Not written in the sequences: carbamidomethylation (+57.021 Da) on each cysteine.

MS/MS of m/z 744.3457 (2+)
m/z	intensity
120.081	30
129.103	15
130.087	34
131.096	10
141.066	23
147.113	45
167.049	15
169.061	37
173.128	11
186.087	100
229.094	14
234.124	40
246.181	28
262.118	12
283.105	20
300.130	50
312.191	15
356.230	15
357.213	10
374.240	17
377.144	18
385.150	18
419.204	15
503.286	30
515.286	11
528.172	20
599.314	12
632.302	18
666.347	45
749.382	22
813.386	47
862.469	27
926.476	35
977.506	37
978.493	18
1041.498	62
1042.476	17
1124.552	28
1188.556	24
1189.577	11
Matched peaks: 186.09 is b2, 1041.50 is y8, 300.13 is b3, 813.39 is y6, 666.35 is y5, 147.11 is y1, 234.12 is NF-CO internal, 169.06 is b2-NH3, 926.48 is y7, 130.09 is y1-NH3, 503.29 is y4, 120.08 is imm. F, 246.18 is y2, 862.47 is y7-CH4SO, 1188.56 is y9, 749.38 is y6-CH4SO, 283.11 is b3-NH3, 377.14 is NFD internal, 374.24 is y3, 129.10 is y1-H2O, 356.23 is y3-H2O, 229.09 is NN internal, 262.12 is NF internal, 357.21 is y3-NH3
Ranked matches:
- ANNFDLM[+15.9949]YEQVK, 0.99
Modified residues: oxidation on M7 | Calculated mass: 1486.6762 Da | Error: +0.4 ppm | Explained intensity: 74% | Measured neutral mass: 1486.677 Da | Residues the ladder does not order: A1-N2

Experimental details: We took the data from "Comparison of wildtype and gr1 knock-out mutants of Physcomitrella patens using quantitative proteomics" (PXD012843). The material is from Physcomitrium patens. Recorded for this sample: material: protonema; treatment: low light; mixed genotypes: wild type background (plastid roGFP2 sensor line) and gr1 knockout. Proteins were cut into peptides with trypsin. Fragmentation by HCD; spectra measured on Q Exactive.